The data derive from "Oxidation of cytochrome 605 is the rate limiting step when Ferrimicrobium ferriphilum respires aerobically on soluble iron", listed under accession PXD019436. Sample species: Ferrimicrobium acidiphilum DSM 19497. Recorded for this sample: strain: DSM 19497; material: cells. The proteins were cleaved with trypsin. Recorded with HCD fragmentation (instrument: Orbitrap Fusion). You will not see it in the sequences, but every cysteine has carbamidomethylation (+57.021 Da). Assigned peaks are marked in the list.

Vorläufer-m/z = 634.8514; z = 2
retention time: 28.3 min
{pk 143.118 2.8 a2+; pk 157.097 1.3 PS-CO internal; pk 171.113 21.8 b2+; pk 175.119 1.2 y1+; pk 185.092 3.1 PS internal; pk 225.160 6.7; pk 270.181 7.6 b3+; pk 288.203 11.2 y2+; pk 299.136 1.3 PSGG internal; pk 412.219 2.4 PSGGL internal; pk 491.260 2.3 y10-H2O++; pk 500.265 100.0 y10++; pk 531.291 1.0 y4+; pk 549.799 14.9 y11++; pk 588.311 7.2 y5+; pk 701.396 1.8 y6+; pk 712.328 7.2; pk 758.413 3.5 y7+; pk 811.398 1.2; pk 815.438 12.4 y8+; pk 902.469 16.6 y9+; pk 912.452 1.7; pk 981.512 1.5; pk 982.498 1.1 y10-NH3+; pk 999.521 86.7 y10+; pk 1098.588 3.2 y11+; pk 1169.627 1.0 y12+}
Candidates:
- VAVPSGGLGQDLR: 99%
Formula: C54H93N17O18; Theoretical neutral mass: 1267.6884 Da; Matched intensity: 94%; Cleavages seen: 11 of 12; Protein: Transport permease protein (ybhR, A0A0D8FQ00); Protein positions: 20-32; Measured neutral mass: 1267.688 Da; Residues the ladder does not order: Q10-D11